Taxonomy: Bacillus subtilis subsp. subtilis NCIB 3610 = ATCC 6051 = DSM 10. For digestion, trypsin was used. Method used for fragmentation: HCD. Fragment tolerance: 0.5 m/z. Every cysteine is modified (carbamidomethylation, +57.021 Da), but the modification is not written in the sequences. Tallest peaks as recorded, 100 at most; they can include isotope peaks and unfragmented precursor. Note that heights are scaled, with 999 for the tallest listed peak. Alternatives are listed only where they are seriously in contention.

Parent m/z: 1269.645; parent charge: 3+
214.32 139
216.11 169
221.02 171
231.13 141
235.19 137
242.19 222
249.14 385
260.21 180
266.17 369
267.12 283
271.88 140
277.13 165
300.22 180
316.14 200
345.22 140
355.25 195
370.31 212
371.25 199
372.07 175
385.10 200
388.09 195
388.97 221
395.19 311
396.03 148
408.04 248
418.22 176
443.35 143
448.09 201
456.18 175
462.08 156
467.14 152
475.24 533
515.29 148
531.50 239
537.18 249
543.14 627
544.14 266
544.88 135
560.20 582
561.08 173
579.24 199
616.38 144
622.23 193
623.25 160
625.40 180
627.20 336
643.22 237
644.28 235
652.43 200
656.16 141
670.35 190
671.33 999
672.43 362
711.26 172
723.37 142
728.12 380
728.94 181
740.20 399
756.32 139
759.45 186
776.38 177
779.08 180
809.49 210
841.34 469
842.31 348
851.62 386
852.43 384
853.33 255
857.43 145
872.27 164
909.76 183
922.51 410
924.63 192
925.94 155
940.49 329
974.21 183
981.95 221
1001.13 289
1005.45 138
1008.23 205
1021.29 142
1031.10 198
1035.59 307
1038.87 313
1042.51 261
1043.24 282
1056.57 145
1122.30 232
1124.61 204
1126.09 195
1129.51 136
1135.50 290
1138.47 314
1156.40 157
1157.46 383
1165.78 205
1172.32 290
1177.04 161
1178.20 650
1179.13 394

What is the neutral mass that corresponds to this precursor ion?
Evaluating 3 × (m/z − 1.00728) gives 3805.913 Da.

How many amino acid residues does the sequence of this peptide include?
32 residues.

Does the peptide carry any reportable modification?
None to report.

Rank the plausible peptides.
1) YIEHQGITTIWLTSSLFNHLTEQNEQTFSQLK | secure

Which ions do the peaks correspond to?
260.21 is y2, 475.24 is y4, 622.23 is y5, 723.37 is y6, 851.62 is y7, 1038.87 is y17^2, 1126.09 is y19^2, 277.13 is b2, 543.14 is b4, 671.33 is b5, 841.34 is b7, 1156.40 is b10, 922.51 is b16^2, 1178.20 is b20^2, 711.26 is b6-17, 249.14 is a2, 388.09 is y3 or b3-18, 728.12 is b6 or b12^2, 544.14 is b4 M+1, 672.43 is b5 M+1

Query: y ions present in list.
y2, y4, y5, y6, y7, y17 and y19.

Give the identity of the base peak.
The peak at m/z 671.33 belongs to b5, i.e. the first 5 residues (YIEHQ), charge 1+.

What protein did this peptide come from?
Plipastatin synthase subunit C (ppsC, P39847), residues 1730 to 1761.

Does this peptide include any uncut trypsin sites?
There are none.